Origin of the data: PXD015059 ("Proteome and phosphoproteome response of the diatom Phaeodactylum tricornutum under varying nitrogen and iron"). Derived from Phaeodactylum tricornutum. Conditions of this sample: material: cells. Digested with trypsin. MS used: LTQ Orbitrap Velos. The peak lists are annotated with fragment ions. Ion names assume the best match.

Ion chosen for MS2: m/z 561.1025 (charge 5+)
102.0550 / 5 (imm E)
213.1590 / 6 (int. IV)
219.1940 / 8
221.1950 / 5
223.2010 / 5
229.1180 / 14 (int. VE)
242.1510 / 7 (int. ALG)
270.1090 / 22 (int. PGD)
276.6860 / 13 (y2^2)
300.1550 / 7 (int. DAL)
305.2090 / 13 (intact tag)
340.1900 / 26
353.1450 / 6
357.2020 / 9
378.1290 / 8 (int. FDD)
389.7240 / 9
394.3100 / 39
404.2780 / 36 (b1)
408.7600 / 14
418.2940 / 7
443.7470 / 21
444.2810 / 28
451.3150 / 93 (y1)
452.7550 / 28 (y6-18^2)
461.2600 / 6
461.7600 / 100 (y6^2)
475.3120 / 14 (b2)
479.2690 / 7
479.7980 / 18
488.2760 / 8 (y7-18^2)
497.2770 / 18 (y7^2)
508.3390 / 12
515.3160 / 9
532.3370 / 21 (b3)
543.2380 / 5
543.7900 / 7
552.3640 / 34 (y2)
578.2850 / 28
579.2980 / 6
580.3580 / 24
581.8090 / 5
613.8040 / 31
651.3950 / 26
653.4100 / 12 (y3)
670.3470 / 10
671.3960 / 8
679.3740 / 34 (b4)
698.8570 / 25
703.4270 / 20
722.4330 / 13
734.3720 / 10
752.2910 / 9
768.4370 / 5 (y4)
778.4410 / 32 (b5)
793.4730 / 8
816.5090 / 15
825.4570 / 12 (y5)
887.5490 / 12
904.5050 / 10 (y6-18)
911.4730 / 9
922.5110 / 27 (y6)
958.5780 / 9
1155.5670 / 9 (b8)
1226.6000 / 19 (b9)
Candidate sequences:
#1 [iTRAQ8plex]-VAGM[Oxidation]VFDDALGAIVEAPGDTTK[iTRAQ8plex], 99%
Precursor mass error: -0.6 ppm
Matched intensity: 54%
Taxon: Phaeodactylum tricornutum
Precursor neutral mass: 2800.476 Da
Order not fixed by the main ion series: F6-D8, L10-E15